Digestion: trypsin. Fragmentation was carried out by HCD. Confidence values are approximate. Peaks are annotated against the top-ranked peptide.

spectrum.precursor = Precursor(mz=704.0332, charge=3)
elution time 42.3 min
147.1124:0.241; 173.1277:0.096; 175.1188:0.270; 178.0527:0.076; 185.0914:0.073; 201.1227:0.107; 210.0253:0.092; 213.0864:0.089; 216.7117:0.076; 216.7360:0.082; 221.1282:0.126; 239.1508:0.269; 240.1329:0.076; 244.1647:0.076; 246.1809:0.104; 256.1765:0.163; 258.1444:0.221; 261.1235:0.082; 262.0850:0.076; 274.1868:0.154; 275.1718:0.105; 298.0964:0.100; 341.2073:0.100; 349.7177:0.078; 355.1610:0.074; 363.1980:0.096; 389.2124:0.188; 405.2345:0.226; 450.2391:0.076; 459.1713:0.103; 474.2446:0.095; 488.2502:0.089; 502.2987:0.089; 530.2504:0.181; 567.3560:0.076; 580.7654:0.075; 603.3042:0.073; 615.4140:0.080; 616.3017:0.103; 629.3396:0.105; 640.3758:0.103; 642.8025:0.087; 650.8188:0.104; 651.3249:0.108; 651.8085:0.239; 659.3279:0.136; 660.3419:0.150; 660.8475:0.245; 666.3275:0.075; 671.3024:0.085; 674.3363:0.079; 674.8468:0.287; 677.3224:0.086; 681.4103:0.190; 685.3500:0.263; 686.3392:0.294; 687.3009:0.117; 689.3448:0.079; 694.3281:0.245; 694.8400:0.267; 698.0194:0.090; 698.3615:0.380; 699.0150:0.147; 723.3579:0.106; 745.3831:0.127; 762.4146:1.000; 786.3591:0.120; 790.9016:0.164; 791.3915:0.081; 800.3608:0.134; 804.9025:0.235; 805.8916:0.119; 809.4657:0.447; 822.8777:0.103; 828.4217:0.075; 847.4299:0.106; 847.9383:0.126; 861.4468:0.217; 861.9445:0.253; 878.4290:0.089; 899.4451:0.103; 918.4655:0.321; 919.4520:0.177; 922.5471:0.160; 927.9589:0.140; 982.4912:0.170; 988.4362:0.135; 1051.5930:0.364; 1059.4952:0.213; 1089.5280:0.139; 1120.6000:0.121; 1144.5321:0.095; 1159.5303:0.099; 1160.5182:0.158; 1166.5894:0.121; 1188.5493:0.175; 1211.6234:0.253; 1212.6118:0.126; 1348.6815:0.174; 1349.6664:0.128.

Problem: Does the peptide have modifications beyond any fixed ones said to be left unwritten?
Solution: Affirmative: carbamidomethylation on C10.

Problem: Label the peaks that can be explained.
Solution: 147.1124 = y1 +K; 275.1718 = y2 +Q; 389.2124 = y3 +N; 502.2987 = y4 +L; 762.4146 = y6 +PY; 450.2391 = y7 2+ +H; 1059.4952 = y8 +C[+57.0215]; 530.2504 = y8 2+; 1188.5493 = y9 +E; 651.3249 = y10 2+ +I; 822.8777 = y13 2+ +TNQ; 927.9589 = y15 2+ +PI; 256.1765 = b2 +VR; 567.3560 = b5 +PIT; 681.4103 = b6 +N; 341.2073 = b6 2+; 809.4657 = b7 +Q; 405.2345 = b7 2+; 922.5471 = b8 +I; 1051.5930 = b9 +E; 1211.6234 = b10 +C[+57.0215]; 1348.6815 = b11 +H; 674.8468 = b11 2+; 723.3579 = b12 2+ +P; 804.9025 = b13 2+ +Y; 861.4468 = b14 2+ +L; 918.4655 = b15 2+ +N; 982.4912 = b16 2+ +Q; 258.1444 = y2-NH3; 745.3831 = y6-NH3; 642.8025 = y10-NH3 2+; 919.4520 = y15-NH3 2+; 239.1508 = b2-NH3; 666.3275 = b11-NH3 2+; 698.0194 = p-H2O 3+; 698.3615 = p-NH3 3+; 261.1235 = int PY; 298.0964 = int C[+57.0215]H; 488.2502 = int PYLN; 861.9445 = b14 2+ 13C

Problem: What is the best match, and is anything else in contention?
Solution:
1. VRPITNQIEC[+57.0215]HPYLNQK (near certain)

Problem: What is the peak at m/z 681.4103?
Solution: mz=681.4103; ion=b6; description=the first 6 residues (VRPITN), charge 1+